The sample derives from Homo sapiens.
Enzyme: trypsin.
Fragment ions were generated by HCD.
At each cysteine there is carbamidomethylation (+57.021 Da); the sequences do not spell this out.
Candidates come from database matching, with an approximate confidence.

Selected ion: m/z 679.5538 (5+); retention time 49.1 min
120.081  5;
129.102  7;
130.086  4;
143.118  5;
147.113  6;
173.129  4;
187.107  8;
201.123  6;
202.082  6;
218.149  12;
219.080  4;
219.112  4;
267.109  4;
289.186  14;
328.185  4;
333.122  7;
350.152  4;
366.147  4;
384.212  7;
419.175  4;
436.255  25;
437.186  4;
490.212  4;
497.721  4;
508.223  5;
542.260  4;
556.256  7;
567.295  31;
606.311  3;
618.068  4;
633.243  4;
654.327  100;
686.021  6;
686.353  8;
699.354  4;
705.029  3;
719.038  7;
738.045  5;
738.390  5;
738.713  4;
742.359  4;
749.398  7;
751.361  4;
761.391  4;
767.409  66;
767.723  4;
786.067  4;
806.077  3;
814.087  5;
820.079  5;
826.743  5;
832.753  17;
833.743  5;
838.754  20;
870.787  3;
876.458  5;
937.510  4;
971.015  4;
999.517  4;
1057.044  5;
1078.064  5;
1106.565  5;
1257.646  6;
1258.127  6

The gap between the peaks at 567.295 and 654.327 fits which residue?
The distance between the peaks is 87.032, which fits the residue mass of serine (S), 87.032.

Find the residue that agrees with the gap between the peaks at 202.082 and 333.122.
A gap of 131.040 fits methionine (M), residue mass 131.040.

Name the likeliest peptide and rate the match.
{"NSMYHNKHVFKDKVVLDVGSGTGILSMFAAK": "99%"}

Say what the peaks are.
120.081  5 imm(F);
129.102  7 y1-H2O;
130.086  4 y1-NH3;
143.118  5 none;
147.113  6 y1;
173.129  4 none;
187.107  8 none;
201.123  6 y2-NH3;
202.082  6 b2;
218.149  12 y2;
219.080  4 internal SM;
219.112  4 internal FA;
267.109  4 none;
289.186  14 y3;
328.185  4 internal VLD;
333.122  7 b3;
350.152  4 internal MFA;
366.147  4 internal SMF;
384.212  7 y7 2+;
419.175  4 none;
436.255  25 y4;
437.186  4 internal SMFA;
490.212  4 none;
497.721  4 b8-H2O 2+;
508.223  5 none;
542.260  4 none;
556.256  7 b9 2+;
567.295  31 y5;
606.311  3 none;
618.068  4 none;
633.243  4 b5;
654.327  100 y6;
686.021  6 b17 3+;
686.353  8 b17 3+ iso1;
699.354  4 none;
705.029  3 none;
719.038  7 b18 3+;
738.045  5 b19 3+;
738.390  5 none;
738.713  4 none;
742.359  4 b12-H2O 2+;
749.398  7 y7-H2O;
751.361  4 b12 2+;
761.391  4 none;
767.409  66 y7;
767.723  4 none;
786.067  4 b21 3+;
806.077  3 none;
814.087  5 none;
820.079  5 none;
826.743  5 none;
832.753  17 none;
833.743  5 none;
838.754  20 b23 3+;
870.787  3 none;
876.458  5 b24 3+;
937.510  4 y9;
971.015  4 b16 2+;
999.517  4 none;
1057.044  5 none;
1078.064  5 b18 2+;
1106.565  5 b19 2+;
1257.646  6 b23 2+;
1258.127  6 none

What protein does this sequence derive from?
Protein arginine N-methyltransferase 8 (PRMT8, Q9NR22), residues 101 to 131.

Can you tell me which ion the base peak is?
m/z 654.327 corresponds to y6, i.e. the last 6 residues (SMFAAK), charge 1+.